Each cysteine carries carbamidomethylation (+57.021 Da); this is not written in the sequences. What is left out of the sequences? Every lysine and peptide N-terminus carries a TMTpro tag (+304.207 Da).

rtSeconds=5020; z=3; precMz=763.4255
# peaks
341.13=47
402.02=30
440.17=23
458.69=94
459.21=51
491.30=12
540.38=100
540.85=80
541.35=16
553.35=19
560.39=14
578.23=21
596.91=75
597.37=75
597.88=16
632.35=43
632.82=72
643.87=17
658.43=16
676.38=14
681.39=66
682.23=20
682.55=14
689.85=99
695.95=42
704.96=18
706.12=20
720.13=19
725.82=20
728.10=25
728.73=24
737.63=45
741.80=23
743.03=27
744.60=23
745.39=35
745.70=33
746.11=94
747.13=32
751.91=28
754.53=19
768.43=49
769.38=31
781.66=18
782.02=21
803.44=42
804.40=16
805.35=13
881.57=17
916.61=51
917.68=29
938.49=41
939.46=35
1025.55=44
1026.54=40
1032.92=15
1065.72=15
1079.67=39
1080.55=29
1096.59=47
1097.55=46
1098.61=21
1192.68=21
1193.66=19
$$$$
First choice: SVSPQLYIASGISGAIQHR
Match probability: 99%
Lower-ranked matches: n/a
Modified residues: only the fixed ones
Molecular formula: C95[13C]7H167N27[15N]2O30
Error: -2.7 ppm
Share of listed intensity explained: 34%
Cleavages seen: 13 of 18
Measured neutral mass: 2287.255 Da
Marked peaks: [(440.17, "y3+"), (553.35, "y4+"), (681.39, "y6+"), (768.43, "y7+"), (881.57, "y8+"), (938.49, "y9+"), (1025.55, "y10+"), (1096.59, "y11+"), (491.30, "b2+"), (578.23, "b3+"), (803.44, "b5+"), (916.61, "b6+"), (1079.67, "b7+"), (1192.68, "b8+"), (632.82, "b9++"), (676.38, "b10++"), (560.39, "b3-H2O+"), (751.91, "b12-H2O++"), (682.23, "y6+ 13C"), (769.38, "y7+ 13C"), (804.40, "b5+ 13C"), (917.68, "b6+ 13C"), (1080.55, "b7+ 13C"), (1193.66, "b8+ 13C")]

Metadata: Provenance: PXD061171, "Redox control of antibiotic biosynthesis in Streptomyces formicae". The material is from Streptomyces formicae. The sample: material: whole-cell biomass; medium: SFM agar; time: 5 days growth. The sample was digested using trypsin. Fragmentation: CID; instrument: Orbitrap Eclipse. Fragments were measured at unit resolution, so match them within 0.5 m/z.